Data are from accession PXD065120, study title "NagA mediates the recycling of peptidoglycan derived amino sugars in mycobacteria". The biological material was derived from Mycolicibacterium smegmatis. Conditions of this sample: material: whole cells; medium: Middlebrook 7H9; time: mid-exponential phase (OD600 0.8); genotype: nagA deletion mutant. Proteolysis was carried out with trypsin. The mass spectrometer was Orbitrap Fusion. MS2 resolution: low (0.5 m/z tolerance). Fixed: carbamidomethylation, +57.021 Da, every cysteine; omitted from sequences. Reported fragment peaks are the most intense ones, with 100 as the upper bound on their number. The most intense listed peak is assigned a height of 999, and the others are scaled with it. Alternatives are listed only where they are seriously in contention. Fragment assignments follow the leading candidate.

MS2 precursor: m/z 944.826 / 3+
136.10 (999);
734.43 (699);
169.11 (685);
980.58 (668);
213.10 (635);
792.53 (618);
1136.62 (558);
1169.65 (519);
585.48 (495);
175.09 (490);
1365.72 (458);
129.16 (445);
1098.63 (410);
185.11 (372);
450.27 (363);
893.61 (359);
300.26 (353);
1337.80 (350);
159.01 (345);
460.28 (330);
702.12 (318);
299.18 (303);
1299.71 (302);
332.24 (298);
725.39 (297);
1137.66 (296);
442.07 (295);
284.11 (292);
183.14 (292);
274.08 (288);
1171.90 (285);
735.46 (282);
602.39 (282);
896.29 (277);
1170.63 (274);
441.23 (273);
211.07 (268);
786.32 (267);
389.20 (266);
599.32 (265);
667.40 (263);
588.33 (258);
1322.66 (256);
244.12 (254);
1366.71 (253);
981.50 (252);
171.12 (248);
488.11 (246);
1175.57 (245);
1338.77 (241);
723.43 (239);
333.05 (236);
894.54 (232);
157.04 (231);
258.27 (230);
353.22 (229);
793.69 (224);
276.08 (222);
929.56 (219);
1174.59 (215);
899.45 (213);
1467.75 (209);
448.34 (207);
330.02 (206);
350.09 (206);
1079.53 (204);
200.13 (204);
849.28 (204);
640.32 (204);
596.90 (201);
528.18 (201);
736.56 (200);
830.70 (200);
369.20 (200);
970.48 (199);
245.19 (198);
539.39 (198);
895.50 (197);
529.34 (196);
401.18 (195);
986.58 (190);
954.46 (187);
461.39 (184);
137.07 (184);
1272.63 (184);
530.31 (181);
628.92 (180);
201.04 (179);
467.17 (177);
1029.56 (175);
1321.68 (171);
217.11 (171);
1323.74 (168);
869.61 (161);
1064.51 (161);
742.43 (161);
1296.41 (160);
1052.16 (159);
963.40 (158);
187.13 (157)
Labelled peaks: {"136.10": "imm(Y)", "175.09": "y1", "244.12": "b2", "276.08": "y2", "450.27": "b8(2+)", "460.28": "y4", "585.48": "b11(2+)", "588.33": "y6", "640.32": "b6-18", "734.43": "y15(2+)", "735.46": "y7", "792.53": "y8", "793.69": "y8+i", "849.28": "b16(2+)", "893.61": "y9", "894.54": "y9+i", "899.45": "b8", "970.48": "b9 or b19(2+)", "980.58": "y10", "981.50": "y10+i", "1079.53": "y11", "1098.63": "b10", "1136.62": "y12", "1137.66": "y12+i", "1169.65": "b11", "1170.63": "b11+i", "1299.71": "y13", "1337.80": "a13", "1365.72": "b13", "1366.71": "b13+i", "1467.75": "y15"}
Assignment: SRDAVEQLAQAPVPAYGVSTGFGALATR 99%
Elemental formula: C124H198N36O40 | Calculated mass: 2831.4566 Da | Matched intensity: 40% | Backbone bonds with an ion: 16 of 27 | Source protein: Histidine ammonia-lyase (hutH, A0QRN7) | Location: 41-68 | Organism: Mycolicibacterium smegmatis | Observed mass: 2831.456 Da